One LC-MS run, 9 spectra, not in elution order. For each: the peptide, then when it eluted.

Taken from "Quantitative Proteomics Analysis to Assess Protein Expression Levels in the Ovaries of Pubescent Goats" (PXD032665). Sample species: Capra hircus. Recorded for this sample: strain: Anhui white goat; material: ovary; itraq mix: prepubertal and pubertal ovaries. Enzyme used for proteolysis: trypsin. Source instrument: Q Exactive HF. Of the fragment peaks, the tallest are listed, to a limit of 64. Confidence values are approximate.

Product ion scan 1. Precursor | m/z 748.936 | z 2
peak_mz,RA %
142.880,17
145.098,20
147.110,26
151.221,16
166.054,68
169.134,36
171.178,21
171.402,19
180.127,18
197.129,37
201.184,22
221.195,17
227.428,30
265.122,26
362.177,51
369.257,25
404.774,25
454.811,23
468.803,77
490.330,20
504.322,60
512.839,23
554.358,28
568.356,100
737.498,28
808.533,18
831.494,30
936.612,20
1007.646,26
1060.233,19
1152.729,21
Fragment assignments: y1 = 166.05; y2 = 265.12; y3 = 362.18; b3 = 936.61; b4 = 1007.65; b4 2+ = 504.32; b5 2+ = 568.36
Potential peptides:
#1 [+304.2054]-K[+304.2054]AQAQPVM[+15.9949] - confident
RT: 22.2 min

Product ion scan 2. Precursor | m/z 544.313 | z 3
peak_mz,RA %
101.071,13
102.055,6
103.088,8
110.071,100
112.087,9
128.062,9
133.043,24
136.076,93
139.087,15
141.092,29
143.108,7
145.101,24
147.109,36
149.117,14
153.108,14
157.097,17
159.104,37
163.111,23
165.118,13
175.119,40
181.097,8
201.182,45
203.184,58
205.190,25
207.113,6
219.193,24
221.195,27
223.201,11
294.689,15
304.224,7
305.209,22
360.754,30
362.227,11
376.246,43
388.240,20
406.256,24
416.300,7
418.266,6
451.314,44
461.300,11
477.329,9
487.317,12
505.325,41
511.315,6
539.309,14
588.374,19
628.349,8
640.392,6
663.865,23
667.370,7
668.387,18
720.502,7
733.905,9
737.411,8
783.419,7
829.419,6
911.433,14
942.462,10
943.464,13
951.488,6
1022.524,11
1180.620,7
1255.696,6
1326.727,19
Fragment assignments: y1 = 175.12; y3 = 720.50; y3 2+ = 360.75; y4 2+ = 418.27; y7 = 1255.70; y7 2+ = 628.35; b1 = 376.25; b2 = 539.31; b3 = 667.37; b5 = 911.43; a2 = 511.32; immonium Q = 101.07; immonium E = 102.06; immonium R-NH3 = 112.09; immonium Y = 136.08; intact tag = 305.21
Potential peptides:
#1 [+304.2054]-AYQEDLK[+304.2054]R - confident
RT: 25.5 min

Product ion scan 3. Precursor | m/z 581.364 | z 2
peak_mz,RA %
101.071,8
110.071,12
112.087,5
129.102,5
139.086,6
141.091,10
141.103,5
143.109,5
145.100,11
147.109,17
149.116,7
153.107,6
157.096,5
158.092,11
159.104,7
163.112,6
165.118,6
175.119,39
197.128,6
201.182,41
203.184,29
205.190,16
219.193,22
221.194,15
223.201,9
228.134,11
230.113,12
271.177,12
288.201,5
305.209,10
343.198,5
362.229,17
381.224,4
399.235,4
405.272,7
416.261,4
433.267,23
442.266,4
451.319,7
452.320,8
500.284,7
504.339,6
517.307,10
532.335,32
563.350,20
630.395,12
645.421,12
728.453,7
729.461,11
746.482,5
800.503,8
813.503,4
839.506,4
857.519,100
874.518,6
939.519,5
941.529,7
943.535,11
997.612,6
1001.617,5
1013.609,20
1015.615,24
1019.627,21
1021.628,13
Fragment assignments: y1 = 175.12; y2 = 288.20; y3 = 416.26; y4 = 517.31; y5 = 630.40; y6 = 729.46; y7 = 800.50; b1 = 362.23; b2 = 433.27; b3 = 532.34; b4 = 645.42; b5 = 746.48; b6 = 874.52; y1-NH3 = 158.09; y2-NH3 = 271.18; y3-NH3 = 399.24; y4-NH3 = 500.28; b5-H2O = 728.45; b6-NH3 = 857.52; a2 = 405.27; a3 = 504.34; TQ internal = 230.11; ITQ internal = 343.20; VITQ internal = 442.27; immonium Q = 101.07; immonium R-NH3 = 112.09; intact tag = 305.21
Potential peptides:
#1 [+304.2054]-GAVITQIR - confident
RT: 35.0 min

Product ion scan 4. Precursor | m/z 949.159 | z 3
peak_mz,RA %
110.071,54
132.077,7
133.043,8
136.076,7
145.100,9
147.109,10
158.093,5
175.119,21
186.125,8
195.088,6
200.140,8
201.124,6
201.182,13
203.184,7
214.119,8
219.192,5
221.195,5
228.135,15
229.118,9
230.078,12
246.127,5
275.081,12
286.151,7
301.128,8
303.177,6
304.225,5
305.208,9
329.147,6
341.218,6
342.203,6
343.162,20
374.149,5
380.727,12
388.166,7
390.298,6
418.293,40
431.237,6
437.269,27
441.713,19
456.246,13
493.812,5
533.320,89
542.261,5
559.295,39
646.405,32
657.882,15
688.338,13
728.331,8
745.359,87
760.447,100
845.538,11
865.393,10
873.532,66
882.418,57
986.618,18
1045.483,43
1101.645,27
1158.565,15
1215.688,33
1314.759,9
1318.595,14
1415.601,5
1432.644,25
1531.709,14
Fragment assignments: y1 = 175.12; y2 = 303.18; y3 = 431.24; y5 = 559.30; y6 = 688.34; y7 = 745.36; y8 = 882.42; y8 2+ = 441.71; y9 = 1045.48; y10 = 1158.57; y11 = 1318.60; y12 = 1432.64; y13 = 1531.71; b1 = 418.29; b2 = 533.32; b3 = 646.41; b4 = 760.45; b5 = 873.53; b6 = 986.62; b7 = 1101.65; b8 = 1215.69; b9 = 1314.76; y1-NH3 = 158.09; y2-NH3 = 286.15; y7-NH3 = 728.33; y8-NH3 = 865.39; y12-NH3 = 1415.60; a1 = 390.30; a5 = 845.54; NV-CO internal = 186.13; HG internal = 195.09; IN-CO internal = 200.14; DI-CO internal = 201.12; NV internal = 214.12; IN internal = 228.14; DI internal = 229.12; DN internal = 230.08; NC[+57.0215] internal = 275.08; YH internal = 301.13; DNV internal = 329.15; INL internal = 341.22; LLD internal = 342.20; DIN internal = 343.16; VNC[+57.0215] internal = 374.15; NC[+57.0215]L internal = 388.17; DINL internal = 456.25; immonium H = 110.07; immonium C(cam) = 133.04; immonium Y = 136.08
Potential peptides:
#1 [+304.2054]-LDINLLDNVVNC[+57.0215]LYHGEGAQQR - confident
RT: 58.3 min

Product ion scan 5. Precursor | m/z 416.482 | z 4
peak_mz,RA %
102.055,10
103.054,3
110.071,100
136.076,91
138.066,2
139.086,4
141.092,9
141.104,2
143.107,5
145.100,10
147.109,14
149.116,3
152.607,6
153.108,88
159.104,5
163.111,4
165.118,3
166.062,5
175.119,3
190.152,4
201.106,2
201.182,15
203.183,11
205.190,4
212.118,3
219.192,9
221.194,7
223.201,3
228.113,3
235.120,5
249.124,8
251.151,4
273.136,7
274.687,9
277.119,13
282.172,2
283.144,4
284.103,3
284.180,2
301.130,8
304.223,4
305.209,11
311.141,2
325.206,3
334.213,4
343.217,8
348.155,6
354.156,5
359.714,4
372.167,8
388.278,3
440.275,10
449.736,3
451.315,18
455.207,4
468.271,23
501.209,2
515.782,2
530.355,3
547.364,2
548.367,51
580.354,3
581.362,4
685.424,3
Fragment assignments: y1 = 451.32; y2 = 548.37; y2 2+ = 274.69; y3 = 685.42; y3 2+ = 343.22; b1 = 468.27; y2-H2O = 530.36; y6-H2O 2+ = 515.78; a1 = 440.28; FE-CO internal = 249.12; FE internal = 277.12; FEA internal = 348.16; AYH internal = 372.17; EAYH internal = 501.21; immonium E = 102.06; immonium H = 110.07; immonium Y = 136.08; intact tag = 305.21
Potential peptides:
#1 [+304.2054]-YFEAYHPK[+304.2054] - probable
RT: 33.5 min

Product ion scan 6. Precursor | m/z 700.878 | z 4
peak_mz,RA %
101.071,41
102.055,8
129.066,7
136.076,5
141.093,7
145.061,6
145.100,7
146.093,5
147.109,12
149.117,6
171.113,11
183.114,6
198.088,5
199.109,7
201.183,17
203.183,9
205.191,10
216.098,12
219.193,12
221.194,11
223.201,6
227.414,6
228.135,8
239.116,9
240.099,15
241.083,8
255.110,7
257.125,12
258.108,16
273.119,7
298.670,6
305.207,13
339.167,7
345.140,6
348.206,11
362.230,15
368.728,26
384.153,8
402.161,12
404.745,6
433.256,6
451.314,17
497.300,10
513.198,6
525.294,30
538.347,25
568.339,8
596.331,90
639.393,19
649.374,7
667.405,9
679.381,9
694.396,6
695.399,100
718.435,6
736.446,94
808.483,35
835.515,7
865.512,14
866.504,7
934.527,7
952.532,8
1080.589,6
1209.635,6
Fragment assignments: y1 = 451.31; y2 = 538.35; y3 = 639.39; y4 = 736.45; y4 2+ = 368.73; y5 = 835.52; b1 = 362.23; b2 = 525.29; b3 = 596.33; b4 = 695.40; b5 = 808.48; b6 = 865.51; b7 = 952.53; b8 = 1080.59; b9 = 1209.64; y4-H2O = 718.44; b7-H2O = 934.53; a2 = 497.30; a3 = 568.34; a4 = 667.41; GS internal = 145.06; AV internal = 171.11; SQ-H2O internal = 198.09; SQ internal = 216.10; VQ internal = 228.14; GSQ-H2O internal = 255.11; QQ internal = 257.13; QE internal = 258.11; GSQ internal = 273.12; SQE internal = 345.14; GSQE internal = 402.16; immonium Q = 101.07; immonium E = 102.06; immonium Y = 136.08
Potential peptides:
#1 [+304.2054]-GYAVLGSQEGSQEVQQVPTSK[+304.2054] - confident
RT: 38.6 min

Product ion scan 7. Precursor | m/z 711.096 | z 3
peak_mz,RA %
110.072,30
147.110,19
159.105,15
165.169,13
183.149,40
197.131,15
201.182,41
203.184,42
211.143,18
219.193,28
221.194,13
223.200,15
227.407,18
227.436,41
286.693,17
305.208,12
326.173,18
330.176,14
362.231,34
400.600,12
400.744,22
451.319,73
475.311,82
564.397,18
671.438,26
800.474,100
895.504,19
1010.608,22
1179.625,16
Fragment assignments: y1 = 451.32; y2 = 564.40; y5 = 895.50; b1 = 362.23; b2 = 475.31; b4 = 671.44; b5 = 800.47; b7 = 1010.61; LP-CO internal = 183.15; LP internal = 211.14; intact tag = 305.21
Potential peptides:
#1 [+304.2054]-GLPVEPILLSDELK[+304.2054] - confident
RT: 56.6 min

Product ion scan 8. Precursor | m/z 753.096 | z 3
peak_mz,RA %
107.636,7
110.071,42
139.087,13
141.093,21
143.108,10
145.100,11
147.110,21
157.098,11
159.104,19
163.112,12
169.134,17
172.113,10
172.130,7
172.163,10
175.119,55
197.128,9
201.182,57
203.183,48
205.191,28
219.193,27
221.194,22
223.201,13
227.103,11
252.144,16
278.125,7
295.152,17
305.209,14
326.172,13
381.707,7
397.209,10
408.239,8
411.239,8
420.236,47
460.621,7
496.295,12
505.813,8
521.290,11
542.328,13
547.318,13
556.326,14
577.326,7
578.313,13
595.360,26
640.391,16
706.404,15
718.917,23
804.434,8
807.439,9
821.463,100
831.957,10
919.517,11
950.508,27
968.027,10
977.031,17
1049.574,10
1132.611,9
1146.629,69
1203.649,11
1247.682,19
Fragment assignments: y1 = 175.12; y4 = 496.30; y5 = 595.36; y7 = 821.46; y7 2+ = 411.24; y8 = 950.51; y9 = 1049.57; y10 = 1146.63; y11 = 1247.68; y14 2+ = 919.52; b1 = 420.24; b2 = 521.29; b3 = 578.31; b4 2+ = 505.81; b5 2+ = 556.33; b8 2+ = 718.92; b10 2+ = 831.96; y2-NH3 = 295.15; y3-NH3 = 408.24; y6-H2O = 706.40; y7-NH3 = 804.43; b5-H2O 2+ = 547.32; PV-CO internal = 169.13; PV internal = 197.13; EP internal = 227.10; PVE internal = 326.17; PEVA internal = 397.21; immonium H = 110.07
Potential peptides:
#1 [+304.2054]-DTGK[+304.2054]TPVEPEVAIHR - confident
RT: 30.1 min

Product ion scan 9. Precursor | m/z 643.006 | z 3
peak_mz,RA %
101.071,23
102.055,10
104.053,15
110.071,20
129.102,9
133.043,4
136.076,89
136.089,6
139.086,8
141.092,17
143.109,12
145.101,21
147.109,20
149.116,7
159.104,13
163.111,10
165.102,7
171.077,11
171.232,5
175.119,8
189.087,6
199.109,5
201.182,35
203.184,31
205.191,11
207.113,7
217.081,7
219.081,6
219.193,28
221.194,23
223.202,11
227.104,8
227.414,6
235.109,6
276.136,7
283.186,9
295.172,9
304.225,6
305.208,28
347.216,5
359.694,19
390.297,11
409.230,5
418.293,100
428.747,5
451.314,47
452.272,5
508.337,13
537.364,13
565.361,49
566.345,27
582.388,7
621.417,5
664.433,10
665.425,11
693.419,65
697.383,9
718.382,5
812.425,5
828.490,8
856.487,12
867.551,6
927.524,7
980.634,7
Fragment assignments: y1 = 451.31; y2 = 566.35; y3 = 697.38; y4 = 812.43; b1 = 418.29; b2 = 565.36; b3 = 693.42; b4 = 856.49; b5 = 927.52; a1 = 390.30; a2 = 537.36; a3 = 665.43; a4 = 828.49; ST-H2O internal = 171.08; ST internal = 189.09; YA-CO internal = 207.11; TD internal = 217.08; YA internal = 235.11; immonium Q = 101.07; immonium M = 104.05; immonium Y = 136.08
Potential peptides:
#1 [+304.2054]-LFQYASTDMDK[+304.2054] - confident
RT: 47.2 min